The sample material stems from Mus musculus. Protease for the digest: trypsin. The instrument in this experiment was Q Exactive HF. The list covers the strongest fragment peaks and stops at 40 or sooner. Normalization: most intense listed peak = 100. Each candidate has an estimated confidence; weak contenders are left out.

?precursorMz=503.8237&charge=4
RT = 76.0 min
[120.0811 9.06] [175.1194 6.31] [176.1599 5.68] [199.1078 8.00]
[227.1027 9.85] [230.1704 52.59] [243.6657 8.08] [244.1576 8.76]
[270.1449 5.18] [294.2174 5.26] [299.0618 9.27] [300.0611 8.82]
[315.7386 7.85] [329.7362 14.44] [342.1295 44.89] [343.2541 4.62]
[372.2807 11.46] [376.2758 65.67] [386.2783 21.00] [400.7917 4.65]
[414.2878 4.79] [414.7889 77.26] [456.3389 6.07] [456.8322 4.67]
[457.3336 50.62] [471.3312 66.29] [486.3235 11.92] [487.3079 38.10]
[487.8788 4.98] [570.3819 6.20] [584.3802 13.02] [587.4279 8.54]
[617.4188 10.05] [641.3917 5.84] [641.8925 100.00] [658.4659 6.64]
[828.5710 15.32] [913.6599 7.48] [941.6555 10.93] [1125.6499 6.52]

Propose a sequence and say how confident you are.
[+229.1629]-K[+229.1629]AIGLPEDLIQK[+229.1629]
Estimated confidence: 99%

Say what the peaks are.
641.8925	b8^2+
414.7889	b4^2+
471.3312	b5^2+
376.2758	y1
230.1704	cleaved tag
342.1295	internal PED
487.3079	y2-NH3
386.2783	b3^2+
828.5710	b4
329.7362	b2^2+
584.3802	b7^2+
486.3235	y2-H2O
941.6555	b5
617.4188	y3
227.1027	internal PE
244.1576	y2-NH3^2+
587.4279	b1
199.1078	internal PE-CO
913.6599	a5
658.4659	b2
294.2174	b1^2+

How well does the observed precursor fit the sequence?
Calc. m/z 503.8235, error +0.3 ppm.

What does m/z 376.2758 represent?
What appears at m/z 376.2758 is y1, namely the last residue (K), charge 1+.

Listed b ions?
b1, b2, b3, b4, b5, b7 and b8.